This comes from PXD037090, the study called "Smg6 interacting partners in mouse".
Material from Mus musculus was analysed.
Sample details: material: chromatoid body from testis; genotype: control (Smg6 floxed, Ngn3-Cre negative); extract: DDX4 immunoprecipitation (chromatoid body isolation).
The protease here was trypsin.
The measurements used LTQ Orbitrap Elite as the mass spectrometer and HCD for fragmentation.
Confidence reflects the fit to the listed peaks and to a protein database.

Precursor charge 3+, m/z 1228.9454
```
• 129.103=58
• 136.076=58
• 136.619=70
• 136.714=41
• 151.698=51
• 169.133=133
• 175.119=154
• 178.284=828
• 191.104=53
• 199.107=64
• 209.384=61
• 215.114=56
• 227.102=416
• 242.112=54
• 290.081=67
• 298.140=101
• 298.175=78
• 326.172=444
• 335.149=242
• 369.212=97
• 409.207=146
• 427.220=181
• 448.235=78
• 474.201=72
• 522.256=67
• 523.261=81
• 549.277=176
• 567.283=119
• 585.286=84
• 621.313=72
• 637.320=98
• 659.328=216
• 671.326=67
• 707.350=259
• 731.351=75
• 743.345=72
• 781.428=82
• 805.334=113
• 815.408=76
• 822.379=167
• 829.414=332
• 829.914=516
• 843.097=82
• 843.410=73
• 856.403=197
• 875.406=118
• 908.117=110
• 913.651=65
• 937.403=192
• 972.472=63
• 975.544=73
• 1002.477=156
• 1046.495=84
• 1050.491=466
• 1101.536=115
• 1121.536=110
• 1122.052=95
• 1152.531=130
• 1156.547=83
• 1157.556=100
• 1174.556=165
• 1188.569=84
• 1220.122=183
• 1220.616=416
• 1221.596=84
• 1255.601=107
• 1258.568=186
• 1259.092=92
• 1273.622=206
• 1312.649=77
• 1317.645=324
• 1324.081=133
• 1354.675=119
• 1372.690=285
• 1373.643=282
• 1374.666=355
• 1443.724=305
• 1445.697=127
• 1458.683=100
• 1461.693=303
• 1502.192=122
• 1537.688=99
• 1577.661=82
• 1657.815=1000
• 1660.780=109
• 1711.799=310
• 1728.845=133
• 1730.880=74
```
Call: LASPSGSTSSGLEVVAPEVTSAPVSGPGILDDSATIC[Carbamidomethyl]R, confident
Precursor error: -1.5 ppm
Explained intensity: 56%
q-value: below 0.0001
Species: Mus musculus
Peaks accounted for: y1 175.119, y2 335.149, y3 448.235, y4 549.277, y6 707.350, y7 822.379, y8 937.403, y9 1050.491, y12 1317.645, y12(2+) 659.328, y13 1374.666, y14 1461.693, y14(2+) 731.351, y16 1657.815, y16(2+) 829.414, y17 1728.845, y22(2+) 1121.536, b4 369.212, b10 875.406, b13 1174.556, b14 1273.622, b15 1372.690, b16 1443.724, b13-H2O 1156.547, b14-H2O 1255.601, b15-H2O 1354.675, int. PE-CO 199.107, int. PE 227.102, int. PSG 242.112, int. APE 298.140, int. PEV 326.172, int. PEVT 427.220, int. PEVTSA 585.286, y16(2+) M+1 829.914, b13-H2O M+1 1157.556